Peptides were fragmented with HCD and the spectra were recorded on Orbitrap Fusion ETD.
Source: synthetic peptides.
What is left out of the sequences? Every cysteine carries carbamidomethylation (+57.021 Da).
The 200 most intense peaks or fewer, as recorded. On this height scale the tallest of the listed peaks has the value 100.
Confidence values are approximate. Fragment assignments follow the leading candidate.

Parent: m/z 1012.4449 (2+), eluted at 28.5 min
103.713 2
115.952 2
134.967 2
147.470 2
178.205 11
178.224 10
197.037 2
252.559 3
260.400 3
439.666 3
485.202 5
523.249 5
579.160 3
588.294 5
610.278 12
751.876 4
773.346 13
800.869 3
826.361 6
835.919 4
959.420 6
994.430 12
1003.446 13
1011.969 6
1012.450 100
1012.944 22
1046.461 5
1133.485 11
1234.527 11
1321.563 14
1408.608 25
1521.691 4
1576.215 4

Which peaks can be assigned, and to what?
y5 (523.249) | y6 +S (610.278) | y7 +Y (773.346) | y8 +W (959.420) | y9 +S (1046.461) | y10 +S (1133.485) | y11 +T (1234.527) | y12 +S (1321.563) | y13 +S (1408.608) | y14 +L (1521.691) | b6-H2O (485.202) | p-H2O^2 (1003.446) | p^2 (1012.450) | p^2 13C (1012.944)

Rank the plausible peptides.
PSSSGSLSSTSSWYSSSSSR
Match probability: 99%